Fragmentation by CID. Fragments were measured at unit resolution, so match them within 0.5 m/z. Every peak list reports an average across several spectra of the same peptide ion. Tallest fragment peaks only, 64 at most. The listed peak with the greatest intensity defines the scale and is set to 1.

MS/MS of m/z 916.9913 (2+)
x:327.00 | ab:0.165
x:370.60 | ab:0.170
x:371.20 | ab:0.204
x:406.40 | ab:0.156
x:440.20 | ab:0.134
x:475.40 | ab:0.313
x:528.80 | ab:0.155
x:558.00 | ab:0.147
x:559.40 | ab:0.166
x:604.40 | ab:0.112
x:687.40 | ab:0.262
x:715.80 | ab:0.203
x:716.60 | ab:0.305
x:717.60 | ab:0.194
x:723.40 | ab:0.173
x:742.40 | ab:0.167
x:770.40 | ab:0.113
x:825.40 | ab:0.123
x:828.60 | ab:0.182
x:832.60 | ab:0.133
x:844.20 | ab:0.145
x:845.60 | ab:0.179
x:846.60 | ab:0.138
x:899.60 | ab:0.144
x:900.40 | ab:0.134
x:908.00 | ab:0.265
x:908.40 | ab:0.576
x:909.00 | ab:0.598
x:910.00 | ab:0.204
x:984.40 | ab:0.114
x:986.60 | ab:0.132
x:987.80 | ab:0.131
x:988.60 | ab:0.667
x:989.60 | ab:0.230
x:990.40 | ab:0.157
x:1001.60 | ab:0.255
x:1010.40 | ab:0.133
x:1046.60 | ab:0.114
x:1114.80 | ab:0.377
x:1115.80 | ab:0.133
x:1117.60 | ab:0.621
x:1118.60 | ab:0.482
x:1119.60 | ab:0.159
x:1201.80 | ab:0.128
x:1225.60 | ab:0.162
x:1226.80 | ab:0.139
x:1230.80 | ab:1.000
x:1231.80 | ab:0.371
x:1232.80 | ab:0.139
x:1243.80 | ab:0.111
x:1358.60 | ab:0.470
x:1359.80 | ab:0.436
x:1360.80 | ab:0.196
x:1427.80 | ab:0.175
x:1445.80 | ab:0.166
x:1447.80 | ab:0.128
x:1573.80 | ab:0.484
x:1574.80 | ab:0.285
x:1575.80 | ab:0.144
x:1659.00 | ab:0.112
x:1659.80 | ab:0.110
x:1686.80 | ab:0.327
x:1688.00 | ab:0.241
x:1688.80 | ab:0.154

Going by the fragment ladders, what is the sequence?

With m/z 916.9913 and charge 2+, the precursor has a neutral mass of 1831.968 Da.

y ladder from the C-terminus, baseline water + proton = 19.018:
y? 475.40: +456.38 = residues not identified by this step
y? 716.60: +241.20 = maybe K/Q + L/I; order not shown
y? 845.60: +129.00 = E
y? 1001.60: +156.00 = R
y? 1114.80: +113.20 = L/I
y? 1243.80: +129.00 = E
Subtracting the last y ion from MH+: 589.18 = residues not identified by this step

b series, read from the N-terminus, starting from a proton (1.007):
b? 832.60: +831.59 = residues not identified by this step
b? 988.60: +156.00 = R
b? 1117.60: +129.00 = E
b? 1230.80: +113.20 = L/I
b? 1358.60: +127.80 = K/Q
b? 1445.80: +87.20 = S
b? 1573.80: +128.00 = K/Q
b? 1686.80: +113.00 = L/I
From the last b ion to the whole peptide (MH+, less water): 128.16 = K/Q

Partial sequence: <589.18>ELREL(K/Q)S(K/Q)L(K/Q). Each L may be isoleucine.

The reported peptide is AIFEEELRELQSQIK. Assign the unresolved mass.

AIFEE weighs 589.275, for the gap of 589.18.
Whole peptide: calculated 1831.968 Da, measured 1831.968.

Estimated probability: 99%
Fragment matches: {"371.20": "y3-NH3", "475.40": "y4", "558.00": "y9++", "559.40": "b9++", "716.60": "y6", "828.60": "y7-NH3", "832.60": "b7", "844.20": "b14++", "845.60": "y7", "908.40": "parent-H2O++", "988.60": "b8", "989.60": "b8 iso1", "1001.60": "y8", "1114.80": "y9", "1115.80": "y9 iso1", "1117.60": "b9", "1118.60": "b9 iso1", "1230.80": "b10", "1231.80": "b10 iso1", "1243.80": "y10", "1358.60": "b11", "1427.80": "b12-H2O", "1445.80": "b12", "1573.80": "b13", "1574.80": "b13 iso1", "1686.80": "b14", "1688.00": "b14 iso1"}